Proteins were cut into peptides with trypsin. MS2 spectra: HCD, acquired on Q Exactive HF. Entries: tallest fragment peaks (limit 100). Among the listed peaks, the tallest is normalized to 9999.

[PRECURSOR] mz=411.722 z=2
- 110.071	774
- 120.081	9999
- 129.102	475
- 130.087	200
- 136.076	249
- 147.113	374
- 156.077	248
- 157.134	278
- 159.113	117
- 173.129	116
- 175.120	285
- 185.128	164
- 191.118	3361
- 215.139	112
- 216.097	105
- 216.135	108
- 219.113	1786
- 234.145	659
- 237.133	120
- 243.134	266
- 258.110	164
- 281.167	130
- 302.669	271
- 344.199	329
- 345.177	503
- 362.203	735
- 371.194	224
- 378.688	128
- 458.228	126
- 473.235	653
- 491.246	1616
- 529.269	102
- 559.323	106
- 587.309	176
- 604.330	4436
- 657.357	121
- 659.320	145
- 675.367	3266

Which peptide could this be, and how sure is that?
{"FAIEQSK": "99%"}

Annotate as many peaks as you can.
120.081 [F immonium]; 604.330 [y5]; 191.118 [a2]; 675.367 [y6]; 219.113 [b2]; 491.246 [y4]; 362.203 [y3]; 234.145 [y2]; 473.235 [y4-H2O]; 345.177 [y3-NH3]; 129.102 [y1-H2O]; 147.113 [y1]; 157.134 [internal-AI-CO]; 302.669 [y5^2+]; 243.134 [internal-IE]; 371.194 [internal-IEQ]; 130.087 [y1-NH3]; 587.309 [y5-NH3]; 258.110 [internal-EQ]; 185.128 [internal-AI]; 458.228 [internal-IEQS]; 657.357 [y6-H2O]; 215.139 [internal-IE-CO]; 216.135 [y2-H2O]; 216.097 [internal-QS]

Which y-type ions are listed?
y1, y2, y3, y4, y5 and y6.